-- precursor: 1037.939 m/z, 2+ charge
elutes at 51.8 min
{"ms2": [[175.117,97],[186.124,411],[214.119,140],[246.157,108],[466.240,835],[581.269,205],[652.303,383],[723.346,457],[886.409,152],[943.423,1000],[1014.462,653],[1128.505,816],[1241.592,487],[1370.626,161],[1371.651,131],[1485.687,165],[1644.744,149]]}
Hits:
1. NVGC(cam)C(cam)NELNAGYAADGYAR	99%
Explained intensity: 93%
Peak labels: y1 at 175.117, y2 at 246.157, y4 at 466.240, y5 at 581.269, y6 at 652.303, y7 at 723.346, y8 at 886.409, y9 at 943.423, y10 at 1014.462, y11 at 1128.505, y12 at 1241.592, y13 at 1370.626, b2 at 214.119, a2 at 186.124

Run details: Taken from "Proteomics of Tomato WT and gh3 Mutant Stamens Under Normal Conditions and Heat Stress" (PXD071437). The sample was obtained from Solanum lycopersicum. Experimental condition: strain: Micro-Tom; material: stamens from 10 mm floral buds. The enzyme used for digestion was trypsin. Acquired on Q Exactive.